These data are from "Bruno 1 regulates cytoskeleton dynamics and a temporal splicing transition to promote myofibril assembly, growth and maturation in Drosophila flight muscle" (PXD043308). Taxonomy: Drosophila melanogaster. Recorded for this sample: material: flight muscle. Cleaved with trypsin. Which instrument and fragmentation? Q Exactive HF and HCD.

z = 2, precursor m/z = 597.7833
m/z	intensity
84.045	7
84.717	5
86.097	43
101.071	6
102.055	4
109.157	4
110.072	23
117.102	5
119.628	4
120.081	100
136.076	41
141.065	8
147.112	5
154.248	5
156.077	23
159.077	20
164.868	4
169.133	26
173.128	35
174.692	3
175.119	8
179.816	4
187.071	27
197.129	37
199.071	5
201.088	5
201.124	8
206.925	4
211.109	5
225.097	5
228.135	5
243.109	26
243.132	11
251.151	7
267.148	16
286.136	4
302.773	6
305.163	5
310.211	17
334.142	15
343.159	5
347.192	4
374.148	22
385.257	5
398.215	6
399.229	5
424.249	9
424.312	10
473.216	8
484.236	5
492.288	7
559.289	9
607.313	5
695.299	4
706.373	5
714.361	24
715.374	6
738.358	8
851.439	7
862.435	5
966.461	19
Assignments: 156.077 = y1 +H; 243.109 = y2 +S; 374.148 = y3 +M; 473.216 = y4 +V; 714.361 = y7 +GAL; 187.071 = b2 +GE; 334.142 = b3 +F; 225.097 = y2-H2O; 159.077 = a2; 84.045 = immonium E-H2O; 86.097 = immonium L/I; 102.055 = immonium E; 110.072 = immonium H; 120.081 = immonium F
Best hit: GEFFGALVMSH [firm]
Mods: none
Error: -1.6 ppm
Intensity explained: 45%
Bond coverage: 7 of 10
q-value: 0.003
Specificity: one end was not made by the enzyme
Order not shown by the fragments: G1-E2, G5-L7